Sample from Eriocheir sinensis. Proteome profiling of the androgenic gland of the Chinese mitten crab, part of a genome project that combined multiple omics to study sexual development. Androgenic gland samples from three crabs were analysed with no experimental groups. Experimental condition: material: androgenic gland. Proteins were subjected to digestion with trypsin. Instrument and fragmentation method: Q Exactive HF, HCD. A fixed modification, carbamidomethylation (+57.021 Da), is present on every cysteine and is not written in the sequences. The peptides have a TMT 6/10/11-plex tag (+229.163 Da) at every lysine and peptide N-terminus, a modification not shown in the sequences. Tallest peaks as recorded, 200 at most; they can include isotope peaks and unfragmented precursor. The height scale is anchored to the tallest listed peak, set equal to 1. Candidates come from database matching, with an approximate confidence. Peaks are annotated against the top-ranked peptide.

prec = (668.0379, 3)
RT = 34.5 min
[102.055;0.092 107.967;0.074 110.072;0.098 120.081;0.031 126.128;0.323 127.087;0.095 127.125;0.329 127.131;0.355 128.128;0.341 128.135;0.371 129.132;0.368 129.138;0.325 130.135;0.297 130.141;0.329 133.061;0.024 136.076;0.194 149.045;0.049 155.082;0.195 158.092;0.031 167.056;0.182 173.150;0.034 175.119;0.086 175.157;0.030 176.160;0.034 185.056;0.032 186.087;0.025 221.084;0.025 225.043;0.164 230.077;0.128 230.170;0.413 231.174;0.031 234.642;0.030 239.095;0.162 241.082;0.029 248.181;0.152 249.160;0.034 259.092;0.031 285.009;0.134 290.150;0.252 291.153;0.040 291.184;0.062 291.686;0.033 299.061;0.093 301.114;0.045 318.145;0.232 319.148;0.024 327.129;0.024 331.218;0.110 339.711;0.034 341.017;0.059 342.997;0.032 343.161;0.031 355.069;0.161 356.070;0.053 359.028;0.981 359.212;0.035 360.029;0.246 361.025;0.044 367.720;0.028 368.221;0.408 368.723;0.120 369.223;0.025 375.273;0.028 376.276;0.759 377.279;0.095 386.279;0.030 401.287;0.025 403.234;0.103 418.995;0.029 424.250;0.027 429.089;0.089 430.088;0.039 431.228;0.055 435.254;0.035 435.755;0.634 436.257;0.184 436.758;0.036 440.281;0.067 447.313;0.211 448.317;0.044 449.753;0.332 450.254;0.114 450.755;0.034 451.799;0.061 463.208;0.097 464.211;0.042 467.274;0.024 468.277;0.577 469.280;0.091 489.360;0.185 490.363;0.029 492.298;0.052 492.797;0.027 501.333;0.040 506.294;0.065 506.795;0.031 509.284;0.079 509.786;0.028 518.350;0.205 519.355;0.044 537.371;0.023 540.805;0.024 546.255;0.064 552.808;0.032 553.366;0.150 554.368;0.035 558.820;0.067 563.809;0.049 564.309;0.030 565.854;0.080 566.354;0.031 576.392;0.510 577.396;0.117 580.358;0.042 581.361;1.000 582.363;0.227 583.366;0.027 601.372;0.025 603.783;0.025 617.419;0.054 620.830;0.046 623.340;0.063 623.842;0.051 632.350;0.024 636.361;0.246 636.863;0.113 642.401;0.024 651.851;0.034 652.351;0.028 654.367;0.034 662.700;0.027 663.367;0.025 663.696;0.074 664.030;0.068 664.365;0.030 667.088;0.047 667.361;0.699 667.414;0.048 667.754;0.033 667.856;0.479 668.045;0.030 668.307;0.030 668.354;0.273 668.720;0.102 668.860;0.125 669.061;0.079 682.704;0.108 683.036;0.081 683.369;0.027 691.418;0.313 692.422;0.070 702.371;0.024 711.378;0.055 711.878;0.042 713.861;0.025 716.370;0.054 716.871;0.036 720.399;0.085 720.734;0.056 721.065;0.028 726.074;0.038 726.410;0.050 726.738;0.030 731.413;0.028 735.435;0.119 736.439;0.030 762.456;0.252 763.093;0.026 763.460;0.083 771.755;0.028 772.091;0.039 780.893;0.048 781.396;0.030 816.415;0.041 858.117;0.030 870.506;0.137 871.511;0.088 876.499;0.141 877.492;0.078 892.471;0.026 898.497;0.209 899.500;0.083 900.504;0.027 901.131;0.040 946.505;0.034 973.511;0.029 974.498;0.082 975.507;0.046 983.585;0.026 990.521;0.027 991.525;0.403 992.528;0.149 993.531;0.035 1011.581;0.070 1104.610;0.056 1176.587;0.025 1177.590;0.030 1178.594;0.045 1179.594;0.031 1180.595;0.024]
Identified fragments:
* 110.072 = immonium H
* 126.128 = reporter ion
* 127.087 = int(PG-CO)
* 127.125 = reporter ion
* 127.131 = reporter ion
* 128.128 = reporter ion
* 128.135 = reporter ion
* 129.132 = reporter ion
* 129.138 = reporter ion
* 130.135 = reporter ion
* 130.141 = reporter ion
* 136.076 = immonium Y
* 155.082 = int(PG)
* 158.092 = int(NA-CO)
* 186.087 = int(NA)
* 230.077 = int(N[Deamidated]N)
* 230.170 = tag ion
* 231.174 = tag ion 13C
* 234.642 = b2^2
* 291.184 = b3^2
* 291.686 = b3^2 13C
* 301.114 = int(N[Deamidated]NA)
* 318.145 = int(PGY)
* 319.148 = int(PGY) 13C
* 331.218 = b1
* 339.711 = b4^2
* 343.161 = int(IN[Deamidated]N)
* 359.212 = b5-H2O^2
* 368.221 = b5^2
* 368.723 = b5^2 13C
* 369.223 = b5^2 13C2
* 376.276 = y1
* 377.279 = y1 13C
* 431.228 = int(LPGY)
* 440.281 = a2
* 449.753 = b6^2
* 450.254 = b6^2 13C
* 450.755 = b6^2 13C2
* 468.277 = b2
* 469.280 = b2 13C
* 489.360 = y2
* 490.363 = y2 13C
* 506.294 = b7^2
* 506.795 = b7^2 13C
* 546.255 = int(PGYIN[Deamidated])
* 552.808 = y8^2
* 553.366 = a3
* 554.368 = a3 13C
* 563.809 = b8^2
* 564.309 = b8^2 13C
* 576.392 = y3
* 577.396 = y3 13C
* 581.361 = b3
* 582.363 = b3 13C
* 583.366 = b3 13C2
* 620.830 = b9^2
* 691.418 = y4
* 692.422 = y4 13C
* 702.371 = y11-H2O^2
* 711.378 = y11^2
* 711.878 = y11^2 13C
* 713.861 = b11^2
* 735.435 = b5
* 736.439 = b5 13C
* 762.456 = y5
* 763.460 = y5 13C
* 870.506 = a6
* 871.511 = a6 13C
* 876.499 = y6
* 898.497 = b6
* 899.500 = b6 13C
* 900.504 = b6 13C2
* 973.511 = y7-H2O
* 974.498 = y7-NH3
* 975.507 = y7-NH3 13C
* 983.585 = a7
* 991.525 = y7
* 992.528 = y7 13C
* 993.531 = y7 13C2
* 1011.581 = b7
* 1104.610 = y8
First choice: THLPGYIN[Deamidated]NADSIK 99%
Chemical formula: C84[13C]8H146N20[15N]2O27 | Calculated mass: 2001.0937 Da | Precursor mass error: -0.9 ppm | Explained intensity: 56% | Source protein: Peroxiredoxin-5 (Prx5, A0A7G3WD94)